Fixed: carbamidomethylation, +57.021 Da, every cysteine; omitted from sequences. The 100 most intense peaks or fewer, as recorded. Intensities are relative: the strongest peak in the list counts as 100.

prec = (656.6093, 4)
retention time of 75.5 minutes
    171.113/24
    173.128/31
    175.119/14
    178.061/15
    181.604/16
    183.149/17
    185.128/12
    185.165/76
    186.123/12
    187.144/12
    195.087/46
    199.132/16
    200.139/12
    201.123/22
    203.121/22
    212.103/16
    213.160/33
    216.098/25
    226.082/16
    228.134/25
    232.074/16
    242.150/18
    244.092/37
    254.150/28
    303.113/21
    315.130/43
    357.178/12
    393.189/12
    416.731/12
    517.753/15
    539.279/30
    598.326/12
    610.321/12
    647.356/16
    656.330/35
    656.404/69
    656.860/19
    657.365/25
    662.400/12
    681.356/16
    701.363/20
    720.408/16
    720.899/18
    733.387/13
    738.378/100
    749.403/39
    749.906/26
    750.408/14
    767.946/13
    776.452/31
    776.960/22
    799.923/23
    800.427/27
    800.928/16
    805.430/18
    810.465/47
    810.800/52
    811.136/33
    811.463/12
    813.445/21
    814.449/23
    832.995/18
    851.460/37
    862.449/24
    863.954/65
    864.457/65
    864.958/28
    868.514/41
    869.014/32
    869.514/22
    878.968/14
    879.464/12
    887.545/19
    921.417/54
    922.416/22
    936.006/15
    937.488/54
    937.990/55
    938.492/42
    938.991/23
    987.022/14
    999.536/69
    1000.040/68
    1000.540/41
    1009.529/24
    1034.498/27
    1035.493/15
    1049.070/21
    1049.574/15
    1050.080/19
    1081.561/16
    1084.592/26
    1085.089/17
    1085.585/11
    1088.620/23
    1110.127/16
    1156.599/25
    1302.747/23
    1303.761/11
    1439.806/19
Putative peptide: VLNEAVGALMWHTIILTKEDLEK
Estimated confidence: high, 99%
Alternative assignments: n/a
Chemical formula: C119H195N29O35S
Calculated mass: 2622.4091 Da
Matched intensity: 21%
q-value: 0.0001
Source protein: C-terminal-binding protein (CtBP, O46036)
Position in protein: 66-88
Protein's organism: Drosophila melanogaster
Peak identities: 185.17 a2, 999.54 y17++, 1000.04 y17++ iso1, 1000.54 y17++ iso2, 213.16 b2, 1084.59 y19++, 862.45 y7, 1088.62 y9, 1302.75 y11, 813.45 y13++, 1049.07 y18++, 1050.08 y18++ iso2, 1439.81 y12, 1085.09 y19++ iso1, 720.41 y12++, 1049.57 y18++ iso1, 878.97 y14++, 879.46 y14++ iso1, 1085.59 y19++ iso2, 1303.76 y11 iso1

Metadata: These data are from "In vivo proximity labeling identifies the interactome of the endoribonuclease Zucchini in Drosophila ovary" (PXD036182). Material from Drosophila melanogaster was analysed. Sample conditions: material: ovary; genotype: transgenic Zucchini-TurboID; treatment: bait: Zucchini-TurboID; extract: streptavidin-enriched biotinylated peptides. Enzyme: trypsin. The peptide ions were fragmented by HCD; the mass spectrometer was Orbitrap Eclipse.